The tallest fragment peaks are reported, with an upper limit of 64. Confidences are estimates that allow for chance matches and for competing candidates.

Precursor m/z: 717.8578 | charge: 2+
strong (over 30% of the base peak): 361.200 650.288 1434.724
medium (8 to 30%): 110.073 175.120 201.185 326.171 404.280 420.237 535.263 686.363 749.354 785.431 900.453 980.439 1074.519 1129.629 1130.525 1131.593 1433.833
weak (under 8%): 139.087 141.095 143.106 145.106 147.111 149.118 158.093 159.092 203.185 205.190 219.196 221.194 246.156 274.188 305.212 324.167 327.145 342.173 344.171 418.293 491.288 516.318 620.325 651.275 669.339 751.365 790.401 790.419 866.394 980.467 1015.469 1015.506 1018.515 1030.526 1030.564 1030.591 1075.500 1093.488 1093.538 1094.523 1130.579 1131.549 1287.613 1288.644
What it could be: {"(+304.21)-DDDVPLDWR": "confident"}
Formula: C56[13C]7H95N16[15N]O21; Error: -5.8 ppm; Share of listed intensity explained: 46%; Cleavages seen: 6 of 8; Source protein: 3'-phosphoadenosine 5'-phosphosulfate synthase 2 (PAPSS2, A0ABI7WD07); Residues: 461-469; Organism: Felis catus; Residues whose order the peaks leave open: P5-D7
Marked peaks:
mz,ion
175.120,y(1)
361.200,y(2)
686.363,y(5)
785.431,y(6)
900.453,y(7)
1015.469,y(8)
420.237,b(1)
535.263,b(2)
650.288,b(3)
749.354,b(4)
1074.519,b(7)
158.093,y(1)-NH3
344.171,y(2)-NH3
669.339,y(5)-NH3
326.171,internal PLD
159.092,W immonium
305.212,cleaved tag

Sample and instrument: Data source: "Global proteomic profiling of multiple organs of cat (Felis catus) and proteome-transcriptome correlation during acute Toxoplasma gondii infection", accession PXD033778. The sample comes from Felis catus. Sample details: time: 7 days post-infection. Enzyme: trypsin. The data come from TripleTOF 5600.